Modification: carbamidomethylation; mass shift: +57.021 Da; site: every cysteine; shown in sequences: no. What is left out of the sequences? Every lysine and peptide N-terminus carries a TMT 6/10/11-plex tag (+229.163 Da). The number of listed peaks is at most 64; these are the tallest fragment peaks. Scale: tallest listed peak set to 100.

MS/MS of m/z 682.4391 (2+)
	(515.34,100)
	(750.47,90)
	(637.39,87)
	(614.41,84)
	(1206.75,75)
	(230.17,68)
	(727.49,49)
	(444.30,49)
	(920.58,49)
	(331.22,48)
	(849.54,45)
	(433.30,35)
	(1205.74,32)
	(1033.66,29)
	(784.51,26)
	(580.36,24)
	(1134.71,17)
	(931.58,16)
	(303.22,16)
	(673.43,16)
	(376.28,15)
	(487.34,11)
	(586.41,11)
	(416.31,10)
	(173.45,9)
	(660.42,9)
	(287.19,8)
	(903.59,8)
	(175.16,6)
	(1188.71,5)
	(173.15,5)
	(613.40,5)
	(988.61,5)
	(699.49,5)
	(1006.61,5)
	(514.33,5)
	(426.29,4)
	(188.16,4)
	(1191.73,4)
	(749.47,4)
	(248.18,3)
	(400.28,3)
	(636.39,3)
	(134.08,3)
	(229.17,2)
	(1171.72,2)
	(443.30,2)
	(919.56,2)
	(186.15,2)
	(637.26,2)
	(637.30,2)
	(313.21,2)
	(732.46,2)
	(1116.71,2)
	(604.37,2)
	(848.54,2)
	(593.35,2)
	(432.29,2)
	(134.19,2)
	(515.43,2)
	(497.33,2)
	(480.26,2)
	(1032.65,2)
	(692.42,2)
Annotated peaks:
230.17	cleaved tag
303.22	a(1)+
331.22	b(1)+
376.28	y(1)+
416.31	a(2)+
426.29	b(2)-H2O+
433.30	y(2)+
444.30	b(2)+
487.34	a(3)+
497.33	b(3)-H2O+
515.34	b(3)+
580.36	y(3)+
586.41	a(4)+
614.41	b(4)+
637.39	y(4)+
673.43	precursor-H2O++
699.49	a(5)+
727.49	b(5)+
750.47	y(5)+
784.51	b(6)+
849.54	y(6)+
903.59	a(7)+
920.58	y(7)+
931.58	b(7)+
988.61	b(8)+
1033.66	y(8)+
Candidates, best first:
1. TLAVLGFGK	near certain, 99%
Modifications: only the fixed ones | Elemental formula: C59[13C]8H112N12[15N]2O15 | Calculated mass: 1362.8641 Da | Explained intensity: 79% | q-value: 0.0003 | Observed mass: 1362.864 Da

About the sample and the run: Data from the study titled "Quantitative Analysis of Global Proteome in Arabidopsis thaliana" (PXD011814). Sample from Arabidopsis thaliana. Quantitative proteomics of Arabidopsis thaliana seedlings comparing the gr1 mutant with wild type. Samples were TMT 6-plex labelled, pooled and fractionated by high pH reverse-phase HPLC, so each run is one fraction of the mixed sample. Conditions of this sample: material: seedling. Proteins were proteolysed with trypsin. Run on Q Exactive, fragmented with HCD.